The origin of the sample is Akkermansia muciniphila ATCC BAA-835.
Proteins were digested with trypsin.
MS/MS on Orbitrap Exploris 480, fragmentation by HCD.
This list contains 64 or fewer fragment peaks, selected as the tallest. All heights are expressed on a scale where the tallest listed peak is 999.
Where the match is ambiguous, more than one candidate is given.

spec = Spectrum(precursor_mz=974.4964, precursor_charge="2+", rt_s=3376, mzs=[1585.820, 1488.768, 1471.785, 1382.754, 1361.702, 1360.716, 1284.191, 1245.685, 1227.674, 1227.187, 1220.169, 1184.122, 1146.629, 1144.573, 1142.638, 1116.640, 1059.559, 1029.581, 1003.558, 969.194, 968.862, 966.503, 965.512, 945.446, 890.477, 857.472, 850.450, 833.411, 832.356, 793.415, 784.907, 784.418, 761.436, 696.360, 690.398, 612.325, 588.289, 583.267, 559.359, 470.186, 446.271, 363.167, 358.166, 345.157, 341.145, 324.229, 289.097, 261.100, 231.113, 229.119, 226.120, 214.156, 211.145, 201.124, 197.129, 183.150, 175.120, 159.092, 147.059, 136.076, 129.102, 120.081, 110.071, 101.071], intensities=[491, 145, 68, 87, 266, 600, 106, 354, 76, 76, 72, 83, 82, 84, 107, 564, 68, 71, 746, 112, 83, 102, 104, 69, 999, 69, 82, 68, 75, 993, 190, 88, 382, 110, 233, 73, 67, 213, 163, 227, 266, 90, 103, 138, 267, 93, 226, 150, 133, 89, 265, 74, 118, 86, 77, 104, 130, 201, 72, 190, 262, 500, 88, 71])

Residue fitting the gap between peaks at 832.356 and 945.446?
The step is 113.090; leucine or isoleucine (L/I) has residue mass 113.084 and matches it.

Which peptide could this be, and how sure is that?
FTNPQDELIEAMISLAR, near certain

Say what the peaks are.
101.071 is immonium Q | 120.081 is immonium F | 175.120 is y1 | 201.124 is internal IS | 226.120 is internal PQ | 231.113 is b2-H2O | 341.145 is internal PQD | 345.157 is b3-H2O | 363.167 is b3 | 446.271 is y4 | 470.186 is internal PQDE | 559.359 is y5 | 588.289 is b5 | 690.398 is y6 | 696.360 is internal PQDELI | 761.436 is y7 | 784.418 is y14-H2O²⁺ | 784.907 is y14-NH3²⁺ | 793.415 is y14²⁺ | 832.356 is b7 | 850.450 is y15²⁺ | 890.477 is y8 | 945.446 is b8 | 1003.558 is y9 | 1116.640 is y10 | 1227.674 is y11-H2O | 1245.685 is y11 | 1360.716 is y12 | 1488.768 is y13 | 1585.820 is y14

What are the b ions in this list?
b3, b5, b7 and b8.

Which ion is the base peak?
You are looking at y8 at m/z 890.477, which corresponds to the last 8 residues (EAMISLAR), charge 1+.

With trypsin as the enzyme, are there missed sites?
None.